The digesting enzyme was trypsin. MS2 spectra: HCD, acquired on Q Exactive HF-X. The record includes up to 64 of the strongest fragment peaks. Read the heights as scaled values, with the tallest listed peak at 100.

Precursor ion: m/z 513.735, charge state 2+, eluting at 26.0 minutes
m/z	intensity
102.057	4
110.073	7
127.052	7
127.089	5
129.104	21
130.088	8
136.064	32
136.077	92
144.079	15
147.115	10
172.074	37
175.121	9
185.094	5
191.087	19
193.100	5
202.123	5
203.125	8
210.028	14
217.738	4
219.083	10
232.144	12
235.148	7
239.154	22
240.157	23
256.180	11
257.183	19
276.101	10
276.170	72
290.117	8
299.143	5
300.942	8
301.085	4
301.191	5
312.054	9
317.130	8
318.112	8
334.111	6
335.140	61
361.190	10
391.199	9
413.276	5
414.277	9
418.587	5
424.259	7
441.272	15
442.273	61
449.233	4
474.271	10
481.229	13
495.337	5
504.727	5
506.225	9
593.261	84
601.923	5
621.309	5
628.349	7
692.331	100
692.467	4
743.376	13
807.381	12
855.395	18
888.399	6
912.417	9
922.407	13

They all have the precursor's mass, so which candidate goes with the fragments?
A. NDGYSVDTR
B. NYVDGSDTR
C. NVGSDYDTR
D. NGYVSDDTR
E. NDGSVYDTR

(D)
b and y ion matches: 4 for A, 4 for B, 5 for C, 10 for D and 4 for E.

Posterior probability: 0.99
Explained peaks:
- 136.077: imm. Y
- 144.079: a2
- 172.074: b2
- 175.121: y1
- 276.170: y2
- 317.130: b3-H2O
- 318.112: b3-NH3
- 335.140: b3
- 391.199: y3
- 504.727: parent-H2O++
- 506.225: y4
- 593.261: y5
- 692.331: y6
- 855.395: y7
- 912.417: y8
Another precursor seems to contribute: M[Oxidation]ADAM[Oxidation]IEGR (2+), giving b2 219.083, y2 232.144, b3 334.111, y3 361.190, y4 474.271, y5 621.309, y7 807.381